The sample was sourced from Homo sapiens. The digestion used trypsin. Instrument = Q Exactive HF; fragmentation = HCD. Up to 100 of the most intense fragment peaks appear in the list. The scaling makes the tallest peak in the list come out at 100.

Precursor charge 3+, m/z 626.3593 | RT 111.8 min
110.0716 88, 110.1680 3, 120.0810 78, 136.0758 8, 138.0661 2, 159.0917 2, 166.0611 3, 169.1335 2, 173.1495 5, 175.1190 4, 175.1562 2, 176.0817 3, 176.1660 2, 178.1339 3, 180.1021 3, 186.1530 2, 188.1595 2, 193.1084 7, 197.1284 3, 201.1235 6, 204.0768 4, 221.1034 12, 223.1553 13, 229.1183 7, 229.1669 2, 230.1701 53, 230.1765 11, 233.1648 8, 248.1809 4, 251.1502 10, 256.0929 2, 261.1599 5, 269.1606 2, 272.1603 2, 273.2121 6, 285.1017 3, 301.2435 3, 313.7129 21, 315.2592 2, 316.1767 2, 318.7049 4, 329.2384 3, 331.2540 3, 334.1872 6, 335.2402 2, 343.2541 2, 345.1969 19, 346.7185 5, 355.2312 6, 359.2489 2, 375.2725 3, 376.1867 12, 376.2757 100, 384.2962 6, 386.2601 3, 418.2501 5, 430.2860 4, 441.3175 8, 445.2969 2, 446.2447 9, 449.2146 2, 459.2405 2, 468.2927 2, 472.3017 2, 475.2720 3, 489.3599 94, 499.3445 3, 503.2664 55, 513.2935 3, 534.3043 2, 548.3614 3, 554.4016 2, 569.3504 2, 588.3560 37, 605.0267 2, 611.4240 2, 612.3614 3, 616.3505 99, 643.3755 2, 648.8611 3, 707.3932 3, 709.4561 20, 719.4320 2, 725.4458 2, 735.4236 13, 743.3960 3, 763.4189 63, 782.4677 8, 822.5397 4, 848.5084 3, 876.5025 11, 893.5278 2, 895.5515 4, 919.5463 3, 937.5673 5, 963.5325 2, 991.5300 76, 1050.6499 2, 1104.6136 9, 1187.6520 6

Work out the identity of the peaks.
y(1) +K[+229.1629] 376.28, y(2) +L 489.36, y(3)^2 +H 313.71, b(1) +[+229.1629]-D 345.20, b(2) +T 446.24, b(3) +G 503.27, b(4) +I 616.35, b(5) +F 763.42, b(6) +L 876.50, b(7) +D 991.53, b(8) +L 1104.61, y(1)-NH3 359.25, y(4)-CH4SO 709.46, y(5)-CH4SO 822.54, y(6)-CH4SO 937.57, y(7)-CH4SO 1050.65, b(9)-CH4SO 1187.65, a(2) 418.25, a(3) 475.27, a(4) 588.36, a(5) 735.42, a(6) 848.51, a(7) 963.53, precursor-CH4SO^3 605.03, int(LD-CO) 201.12, int(HL-CO) 223.16, int(LD) 229.12, int(IF-CO) 233.16, int(HL) 251.15, int(IF) 261.16, int(TGI) 272.16, int(M[+15.9949]H) 285.10, int(FLD) 376.19, imm. H 110.07, imm. F 120.08, cleaved tag 230.17

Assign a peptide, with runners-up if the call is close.
[+229.1629]-DTGIFLDLM[+15.9949]HLK[+229.1629] (prob. 99%)